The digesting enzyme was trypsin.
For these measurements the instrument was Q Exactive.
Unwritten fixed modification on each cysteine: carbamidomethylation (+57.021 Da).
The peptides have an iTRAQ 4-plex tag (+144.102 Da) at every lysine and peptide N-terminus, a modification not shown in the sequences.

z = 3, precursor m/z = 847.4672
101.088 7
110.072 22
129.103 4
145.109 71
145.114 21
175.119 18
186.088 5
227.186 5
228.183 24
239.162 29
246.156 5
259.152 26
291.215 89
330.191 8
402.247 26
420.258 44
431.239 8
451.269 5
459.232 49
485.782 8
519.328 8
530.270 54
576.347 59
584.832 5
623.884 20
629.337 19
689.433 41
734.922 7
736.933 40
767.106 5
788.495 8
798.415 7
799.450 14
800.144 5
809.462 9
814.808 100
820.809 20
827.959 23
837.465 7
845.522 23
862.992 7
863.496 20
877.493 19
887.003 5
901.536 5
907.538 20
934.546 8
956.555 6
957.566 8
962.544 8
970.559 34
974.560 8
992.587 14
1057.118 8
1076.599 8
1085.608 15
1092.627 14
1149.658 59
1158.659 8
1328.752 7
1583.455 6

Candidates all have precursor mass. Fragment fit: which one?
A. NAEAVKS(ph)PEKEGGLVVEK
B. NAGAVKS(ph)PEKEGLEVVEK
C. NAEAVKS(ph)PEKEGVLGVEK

C fits best. Matched fragment ions of the b and y series: 15 for A, 5 for B and 17 for C.

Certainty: 0.99
Interpreted peaks:
parent-H3PO4³⁺	814.808
y(1)	291.215
intact tag	145.109
y(4)	576.347
b(4)	530.270
b(3)	459.232
y(2)	420.258
y(5)	689.433
y(11)²⁺	736.933
b(7)-H3PO4	970.559
b(1)	259.152
y(2)-H2O	402.247
b(12)-H3PO4²⁺	827.959
y(7)	845.522
y(9)²⁺	623.884
y(13)-H3PO4²⁺	907.538
b(5)	629.337
b(13)-H3PO4²⁺	877.493
b(11)-H3PO4²⁺	799.450
y(17)-H3PO4²⁺	1092.627
y(15)-H3PO4²⁺	992.587
b(7)-H3PO4²⁺	485.782
y(8)	974.560
y(16)-H3PO4²⁺	1057.118
y(3)	519.328
b(15)-H3PO4²⁺	962.544
b(17)-H3PO4²⁺	1076.599
y(6)	788.495
a(3)	431.239
b(2)	330.191
b(10)-H3PO4²⁺	734.922
y(8)-H2O	956.555
b(6)²⁺	451.269
b(6)	901.536